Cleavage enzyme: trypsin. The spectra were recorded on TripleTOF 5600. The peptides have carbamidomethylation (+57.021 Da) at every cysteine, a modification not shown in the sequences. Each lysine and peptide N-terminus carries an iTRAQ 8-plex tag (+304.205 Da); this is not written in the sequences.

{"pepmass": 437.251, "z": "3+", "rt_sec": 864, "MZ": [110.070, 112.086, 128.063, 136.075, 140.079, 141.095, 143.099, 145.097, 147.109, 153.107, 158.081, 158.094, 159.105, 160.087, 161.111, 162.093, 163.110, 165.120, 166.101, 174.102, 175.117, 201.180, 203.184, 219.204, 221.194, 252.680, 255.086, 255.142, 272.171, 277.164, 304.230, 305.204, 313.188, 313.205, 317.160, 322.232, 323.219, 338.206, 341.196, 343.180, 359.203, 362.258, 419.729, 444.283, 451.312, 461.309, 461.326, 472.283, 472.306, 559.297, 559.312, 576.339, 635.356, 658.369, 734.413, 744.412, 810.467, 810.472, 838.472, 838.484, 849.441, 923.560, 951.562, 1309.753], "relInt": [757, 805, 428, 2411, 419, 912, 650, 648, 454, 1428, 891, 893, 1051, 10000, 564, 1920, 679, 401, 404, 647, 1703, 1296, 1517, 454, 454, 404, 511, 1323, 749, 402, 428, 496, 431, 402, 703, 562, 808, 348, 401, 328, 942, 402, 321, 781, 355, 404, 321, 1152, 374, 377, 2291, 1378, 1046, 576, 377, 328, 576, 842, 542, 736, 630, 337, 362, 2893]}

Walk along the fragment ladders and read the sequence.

The precursor ion (m/z 437.251, charge 3+) has a neutral mass of 1308.731 Da.

Reading from the C-terminal end, the y series starts at water plus a proton (19.018):
y1 175.117: +156.099 = R
y2 272.171: +97.054 = P
y3 359.203: +87.032 = S
y4 472.283: +113.080 = L/I
y5 635.356: +163.073 = Y
y6 734.413: +99.057 = V
y7 849.441: +115.028 = D
From the last y ion to the intact peptide (MH+): 460.30 = R with the terminal +304.21

b fragments, read from the N-terminus, starting with one proton (1.007):
b1 461.309: +460.302 = R with the terminal +304.21
b2 576.339: +115.030 = D
b4 838.472: +262.133 = a gap that fits V + Y (order open)
b5 951.562: +113.090 = L/I
From the end of the b ladder to the whole peptide (MH+, less water): 340.17 = residues left unassigned

Answer: the peptide is RDVYLSPR, with calculated mass 1308.746 Da. Telling L from I takes more than these masses.

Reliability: highly likely, 90%
Labelled peaks: 112.09 imm. R-17, 136.08 imm. Y, 158.09 y1-17, 175.12 y1, 255.14 y2-17, 272.17 y2, 338.21 b3(2+), 341.20 y3-18, 359.20 y3, 461.31 b1, 472.28 y4, 559.31 b2-17, 576.34 b2, 635.36 y5, 734.41 y6, 810.47 a4, 838.47 b4, 849.44 y7, 923.56 a5, 951.56 b5, 1309.75 precursor